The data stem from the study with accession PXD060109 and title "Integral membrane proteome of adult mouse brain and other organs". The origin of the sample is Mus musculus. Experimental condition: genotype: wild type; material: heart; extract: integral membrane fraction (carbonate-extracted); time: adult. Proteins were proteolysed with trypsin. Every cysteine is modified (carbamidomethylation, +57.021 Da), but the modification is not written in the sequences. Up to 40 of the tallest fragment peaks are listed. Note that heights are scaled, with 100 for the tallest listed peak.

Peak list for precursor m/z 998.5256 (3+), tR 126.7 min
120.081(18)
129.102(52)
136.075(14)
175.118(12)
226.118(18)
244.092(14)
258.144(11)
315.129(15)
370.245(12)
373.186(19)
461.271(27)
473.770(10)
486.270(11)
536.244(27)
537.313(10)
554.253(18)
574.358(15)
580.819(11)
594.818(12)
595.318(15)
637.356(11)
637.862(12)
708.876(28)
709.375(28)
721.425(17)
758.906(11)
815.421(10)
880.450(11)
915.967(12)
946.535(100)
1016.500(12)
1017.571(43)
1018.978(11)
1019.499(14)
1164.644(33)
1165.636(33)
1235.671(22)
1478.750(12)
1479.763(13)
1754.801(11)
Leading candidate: KAGLSLKDM(ox)DLIDVNEAFAPQFLSVQK
Conf.: 0.90
PTMs: oxidation on M9
Monoisotopic mass: 2992.5580 Da
Explained intensity: 71%
Backbone bonds with an ion: 12 of 26
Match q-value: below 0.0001
Protein match: 3-ketoacyl-CoA thiolase, mitochondrial (Acaa2, Q8BWT1)
Position in protein: 306-332
Species: Mus musculus
Measured neutral mass: 2992.555 Da
Annotation: 461.271: y4, 574.358: y5, 721.425: y6, 946.535: y8, 473.770: y8++, 1017.571: y9, 1164.644: y10, 1235.671: y11, 1478.750: y13, 370.245: b4, 594.818: b11++, 708.876: b13++, 815.421: b15++, 129.102: y1-H2O, 258.144: y2-NH3, 120.081: b3-H2O++, 226.118: internal PQ, 244.092: internal NE, 315.129: internal NEA, 373.186: internal PQF, 486.270: internal PQFL, 595.318: b11++ 13C, 709.375: b13++ 13C, 1479.763: y13 13C